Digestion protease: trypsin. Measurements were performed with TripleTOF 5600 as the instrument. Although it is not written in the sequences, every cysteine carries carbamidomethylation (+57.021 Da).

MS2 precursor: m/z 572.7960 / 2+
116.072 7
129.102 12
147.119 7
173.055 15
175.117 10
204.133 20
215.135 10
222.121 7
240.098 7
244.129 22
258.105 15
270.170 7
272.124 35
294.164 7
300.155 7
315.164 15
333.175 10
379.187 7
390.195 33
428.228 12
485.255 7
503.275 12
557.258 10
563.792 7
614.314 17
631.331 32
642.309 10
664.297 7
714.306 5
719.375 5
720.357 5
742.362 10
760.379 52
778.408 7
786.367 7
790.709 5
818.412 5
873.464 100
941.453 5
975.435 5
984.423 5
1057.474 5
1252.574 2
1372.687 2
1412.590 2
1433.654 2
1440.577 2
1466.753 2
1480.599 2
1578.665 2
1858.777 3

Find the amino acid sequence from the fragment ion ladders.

Precursor m/z = 572.7960, charge = 2+, neutral mass = 1143.577 Da.

y-ion ladder, read starting at the C-terminus, from H2O plus a proton (19.018):
y2 204.133: +185.115 = maybe G + K; order not shown
y3 333.175: +129.042 = E
y4 390.195: +57.020 = G
y5 503.275: +113.080 = L/I
y6 631.331: +128.056 = Q
y7 760.379: +129.048 = E
y8 873.464: +113.085 = L/I
MH+ minus the last y ion: 271.12 = maybe D + R; order not shown

Reading the b ions from the N-terminus, with a proton (1.007) as the start:
b2 173.055: +172.048 = maybe D + G; order not shown
b3 272.124: +99.069 = V
b ion 642.309: +370.185 = a stretch of undetermined residues
b ion 941.453: +299.144 = maybe L/I + W; order not shown
Going from the last b ion to the whole peptide (MH+ minus water): 185.12 = maybe G + K; order not shown

From these steps alone: {172.048}VLEQLGE{185.115}. L stands for leucine or isoleucine, which have the same mass.

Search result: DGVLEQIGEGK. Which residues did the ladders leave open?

172.048 Da is DG, whose residues add up to 172.048.
185.115 Da is GK, whose residues add up to 185.116.
The whole peptide comes to 1143.577 Da, against 1143.577 measured.

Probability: 99%
Identified fragments: 204.133 y2, 333.175 y3, 390.195 y4, 503.275 y5, 631.331 y6, 760.379 y7, 873.464 y8, 173.055 b2, 272.124 b3, 642.309 b6, 941.453 b9, 129.102 y1-18, 315.164 y3-18, 614.314 y6-17, 742.362 y7-18, 428.228 y8-18^2, 244.129 a3, 563.792 p-18^2, 240.098 int. EQ-18, 258.105 int. EQ, 300.155 int. IGE